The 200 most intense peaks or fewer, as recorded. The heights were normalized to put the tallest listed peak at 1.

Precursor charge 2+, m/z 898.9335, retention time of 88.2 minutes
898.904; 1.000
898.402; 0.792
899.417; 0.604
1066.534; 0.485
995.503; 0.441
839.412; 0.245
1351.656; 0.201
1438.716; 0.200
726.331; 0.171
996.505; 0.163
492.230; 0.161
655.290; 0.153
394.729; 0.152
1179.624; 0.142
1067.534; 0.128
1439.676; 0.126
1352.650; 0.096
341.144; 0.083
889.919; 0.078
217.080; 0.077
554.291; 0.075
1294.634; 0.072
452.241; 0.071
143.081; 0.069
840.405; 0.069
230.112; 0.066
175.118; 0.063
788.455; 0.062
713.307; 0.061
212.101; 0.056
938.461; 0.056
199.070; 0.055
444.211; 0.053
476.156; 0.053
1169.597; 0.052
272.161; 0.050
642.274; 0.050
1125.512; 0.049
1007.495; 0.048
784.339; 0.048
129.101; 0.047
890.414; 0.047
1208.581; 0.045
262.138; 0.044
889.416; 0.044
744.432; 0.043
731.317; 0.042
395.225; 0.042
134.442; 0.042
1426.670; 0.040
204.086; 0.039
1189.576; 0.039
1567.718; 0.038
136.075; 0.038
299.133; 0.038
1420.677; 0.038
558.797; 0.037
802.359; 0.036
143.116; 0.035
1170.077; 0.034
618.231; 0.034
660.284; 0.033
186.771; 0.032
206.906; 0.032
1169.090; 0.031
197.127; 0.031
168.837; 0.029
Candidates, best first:
#1 AASESGDLAGVLAYTEDK: firm, 99%
Modifications: none
Error: +2.7 ppm
Bond coverage: 14 of 17
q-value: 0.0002
Protein match: Glyceraldehyde-3-phosphate dehydrogenase (gap, A0A9E4N6D2)
Residues: 263-280
Peak assignments:
y1-H2O: 129.101
imm. Y: 136.075
b2: 143.081
internal SE-H2O: 199.070
b3-H2O: 212.101
internal SE: 217.080
b3: 230.112
y2: 262.138
b4-H2O: 341.144
y4: 492.230
b7: 618.231
y5: 655.290
b8-H2O: 713.307
y6: 726.331
b8: 731.317
b9-H2O: 784.339
b9: 802.359
y7: 839.412
prec-H2O²⁺: 889.919
prec-H2O²⁺ iso1: 890.414
y8: 938.461
y9: 995.503
y9 iso1: 996.505
y10: 1066.534
y10 iso1: 1067.534
y11: 1179.624
y12: 1294.634
y13: 1351.656
y13 iso1: 1352.650
y14-H2O: 1420.677
y14: 1438.716
y15: 1567.718

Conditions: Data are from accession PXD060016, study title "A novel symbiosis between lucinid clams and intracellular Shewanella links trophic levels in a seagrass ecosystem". Sample conditions: organism: Loripes orbiculatus with symbionts (Candidatus Thiodiazotropha taylori, Shewanella sp.); material: gill tissue; setting: intertidal seagrass sediment. Protease: trypsin. The mass spectrometer used was Q Exactive HF, with HCD as the fragmentation method.